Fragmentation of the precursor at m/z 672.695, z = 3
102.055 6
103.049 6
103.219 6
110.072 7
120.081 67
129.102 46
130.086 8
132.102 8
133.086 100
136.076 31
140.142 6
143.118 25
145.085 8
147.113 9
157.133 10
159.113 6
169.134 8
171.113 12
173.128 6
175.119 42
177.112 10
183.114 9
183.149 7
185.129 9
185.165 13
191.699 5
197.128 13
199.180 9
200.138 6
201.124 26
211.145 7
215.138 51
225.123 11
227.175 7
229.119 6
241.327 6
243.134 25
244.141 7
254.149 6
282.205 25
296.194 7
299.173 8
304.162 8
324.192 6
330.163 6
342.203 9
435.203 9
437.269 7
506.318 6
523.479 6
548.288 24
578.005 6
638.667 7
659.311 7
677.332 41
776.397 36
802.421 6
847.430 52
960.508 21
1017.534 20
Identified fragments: 175.12 y_1 +R, 304.16 y_2 +E, 435.20 y_3 +M, 548.29 y_4 +L, 677.33 y_5 +E, 776.40 y_6 +V, 847.43 y_7 +A, 1017.53 y_9 +GL, 243.13 b_2 +EL, 342.20 b_3 +V, 659.31 y_5-H2O, 330.16 y_5-H2O++, 225.12 b_2-H2O, 324.19 b_3-H2O, 102.06 a_1, 215.14 a_2, 299.17 internal QGL
Peptide: ELVLSELSQGLAVELMER
Est. probability: 99%
Modifications: none
Calculated monoisotopic mass: 2015.0609 Da
Matched intensity: 37%
Taxon: Homo sapiens
Stretches of unproven order: E1-L2, L4-Q9, G10-L11

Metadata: Taxonomy: Homo sapiens. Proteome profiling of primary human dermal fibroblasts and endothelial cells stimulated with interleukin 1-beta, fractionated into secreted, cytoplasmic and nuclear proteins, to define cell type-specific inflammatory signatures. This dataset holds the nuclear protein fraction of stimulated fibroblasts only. Protease for the digest: trypsin. Precursor fragmentation: HCD.